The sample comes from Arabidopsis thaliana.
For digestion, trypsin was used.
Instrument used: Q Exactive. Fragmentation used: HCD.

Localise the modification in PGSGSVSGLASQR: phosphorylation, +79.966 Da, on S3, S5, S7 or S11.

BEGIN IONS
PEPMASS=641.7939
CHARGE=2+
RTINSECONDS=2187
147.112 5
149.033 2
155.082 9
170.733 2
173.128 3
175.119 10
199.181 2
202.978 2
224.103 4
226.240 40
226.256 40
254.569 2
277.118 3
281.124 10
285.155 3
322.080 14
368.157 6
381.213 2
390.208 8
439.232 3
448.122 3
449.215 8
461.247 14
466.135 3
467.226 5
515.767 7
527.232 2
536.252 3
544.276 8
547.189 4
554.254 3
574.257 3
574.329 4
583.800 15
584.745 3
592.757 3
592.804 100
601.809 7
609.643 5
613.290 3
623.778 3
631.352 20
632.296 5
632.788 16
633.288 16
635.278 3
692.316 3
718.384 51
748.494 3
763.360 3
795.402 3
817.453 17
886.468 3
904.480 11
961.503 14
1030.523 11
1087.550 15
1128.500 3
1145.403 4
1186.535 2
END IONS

A modification at S3 accounts for b3 at 322.080, y9 at 904.480 and y10 at 961.503, whereas one at S5 does not. Judged by b3 at 322.080, y7 at 718.384 and y8 at 817.453, the fit is to S3 and not to S7. y6 at 631.352, y7 at 718.384 and y8 at 817.453 will fit S3 but will not fit S11. Site = S3; peptide = PGS(ph)GSVSGLASQR.

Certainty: near certain, 99%
Labelled peaks: {"175.119": "y1", "390.208": "y3", "461.247": "y4", "574.329": "y5", "631.352": "y6", "718.384": "y7", "817.453": "y8", "904.480": "y9", "961.503": "y10", "1128.500": "y11", "155.082": "b2", "322.080": "b3", "466.135": "b5", "886.468": "y9-H2O", "1030.523": "y11-H3PO4", "515.767": "y11-H3PO4++", "1087.550": "y12-H3PO4", "544.276": "y12-H3PO4++", "584.745": "y12-NH3++", "224.103": "b3-H3PO4", "281.124": "b4-H3PO4", "368.157": "b5-H3PO4", "448.122": "b5-H2O", "467.226": "b6-H3PO4", "547.189": "b6-H2O", "554.254": "b7-H3PO4", "795.402": "b10-H3PO4", "592.804": "precursor-H3PO4++", "632.788": "precursor-H2O++", "633.288": "precursor-NH3++"}